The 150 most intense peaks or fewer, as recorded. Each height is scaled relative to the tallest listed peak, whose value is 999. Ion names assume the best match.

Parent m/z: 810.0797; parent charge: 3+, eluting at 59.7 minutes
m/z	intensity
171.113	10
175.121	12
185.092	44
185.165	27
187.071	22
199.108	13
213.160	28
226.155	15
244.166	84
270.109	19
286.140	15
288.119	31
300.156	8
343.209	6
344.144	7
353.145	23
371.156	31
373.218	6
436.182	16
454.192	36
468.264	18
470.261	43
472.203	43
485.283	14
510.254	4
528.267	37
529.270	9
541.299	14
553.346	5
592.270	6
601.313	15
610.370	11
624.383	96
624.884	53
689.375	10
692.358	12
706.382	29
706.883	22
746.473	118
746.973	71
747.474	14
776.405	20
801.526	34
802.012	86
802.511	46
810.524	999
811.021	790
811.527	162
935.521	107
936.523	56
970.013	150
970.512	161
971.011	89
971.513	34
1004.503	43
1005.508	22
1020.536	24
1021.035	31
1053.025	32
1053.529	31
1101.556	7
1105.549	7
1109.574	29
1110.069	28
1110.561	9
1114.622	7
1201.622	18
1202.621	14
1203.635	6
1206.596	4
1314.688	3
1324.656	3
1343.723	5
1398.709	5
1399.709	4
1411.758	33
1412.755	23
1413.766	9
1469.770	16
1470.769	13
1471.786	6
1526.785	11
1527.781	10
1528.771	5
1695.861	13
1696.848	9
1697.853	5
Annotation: y_2 = 244.166 | y_4 = 470.261 | y_5 = 541.299 | y_9 = 935.521 | y_9²⁺ = 468.264 | y_11 = 1201.622 | y_11²⁺ = 601.313 | y_13 = 1411.758 | y_13²⁺ = 706.382 | y_14 = 1526.785 | y_18²⁺ = 970.013 | y_19²⁺ = 1020.536 | b_2 = 187.071 | b_3 = 288.119 | y_2-H2O = 226.155 | b_3-H2O = 270.109 | b_4-H2O = 371.156 | b_5-H2O = 472.203 | internal TP-CO = 171.113 | internal PS = 185.092 | internal TP = 199.108 | internal TTP = 300.156 | internal PTTID = 528.267 | internal PTTID 13C = 529.270 | y_13²⁺ 13C = 706.883 | y_9 13C = 936.523 | y_18²⁺ 13C = 970.512 | y_18²⁺ 13C2 = 971.011 | y_18²⁺ 13C3 = 971.513 | y_19²⁺ 13C = 1021.035 | y_11 13C = 1202.621 | y_13 13C = 1412.755 | y_13 13C2 = 1413.766 | y_14 13C = 1527.781
Suggested sequence: ADTTTPTTIDPIHEPPSLAPEPK, 0.99
Modified residues: none | Precursor error: +0.1 ppm | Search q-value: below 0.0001 | Protein's organism: Mus musculus

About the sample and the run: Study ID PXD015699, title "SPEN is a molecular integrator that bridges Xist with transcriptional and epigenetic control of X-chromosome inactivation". Taxon: Mus musculus. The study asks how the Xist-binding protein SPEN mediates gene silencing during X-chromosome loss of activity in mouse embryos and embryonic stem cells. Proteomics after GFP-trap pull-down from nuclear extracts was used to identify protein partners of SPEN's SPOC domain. The sample: material: nuclear extract; extract: GFP-trap immunoprecipitate. Proteolysis was carried out with trypsin. Setup: Q Exactive HF-X, HCD.